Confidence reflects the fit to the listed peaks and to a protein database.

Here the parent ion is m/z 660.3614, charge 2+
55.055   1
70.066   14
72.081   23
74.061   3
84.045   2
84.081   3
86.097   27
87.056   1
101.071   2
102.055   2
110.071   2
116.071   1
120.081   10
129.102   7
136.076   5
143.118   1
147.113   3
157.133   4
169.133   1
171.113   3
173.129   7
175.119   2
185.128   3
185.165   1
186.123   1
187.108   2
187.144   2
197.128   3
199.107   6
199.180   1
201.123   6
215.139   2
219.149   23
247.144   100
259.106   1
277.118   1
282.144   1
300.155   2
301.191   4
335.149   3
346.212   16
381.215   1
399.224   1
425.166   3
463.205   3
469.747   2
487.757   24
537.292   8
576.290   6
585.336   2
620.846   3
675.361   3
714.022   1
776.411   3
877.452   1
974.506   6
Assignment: VFVPTTVLQC[Carbamidomethyl]R (almost certain)
Modifications: carbamidomethylation on C10
Calculated mass: 1318.7067 Da
Backbone bonds with an ion: 9 of 10
Protein: D-arabinono-1,4-lactone oxidase (CNAG_06439, J9VWP3)
Protein's organism: Cryptococcus neoformans
Measured neutral mass: 1318.708 Da
Matched peaks: 175.119 [y1], 335.149 [y2], 463.205 [y3], 576.290 [y4], 675.361 [y5], 776.411 [y6], 877.452 [y7], 974.506 [y8], 487.757 [y8^2], 537.292 [y9^2], 247.144 [b2], 346.212 [b3], 219.149 [a2], 169.133 [int. VP-28], 171.113 [int. PT-28], 173.129 [int. TV-28], 197.128 [int. VP], 199.107 [int. PT], 201.123 [int. TV], 282.144 [int. PTT-18], 300.155 [int. PTT], 399.224 [int. VPTT], 70.066 [immonium P], 72.081 [immonium V], 74.061 [immonium T], 84.045 [immonium Q-17], 86.097 [immonium L/I], 101.071 [immonium Q], 120.081 [immonium F]

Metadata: The sample was sourced from Cryptococcus neoformans VNI. Sample conditions: strain: clinical isolate 2807 (VNI); material: cytoplasmic protein extract of yeast cells; medium: minimal medium. The proteins underwent trypsin digestion. Data acquired on Q Exactive HF.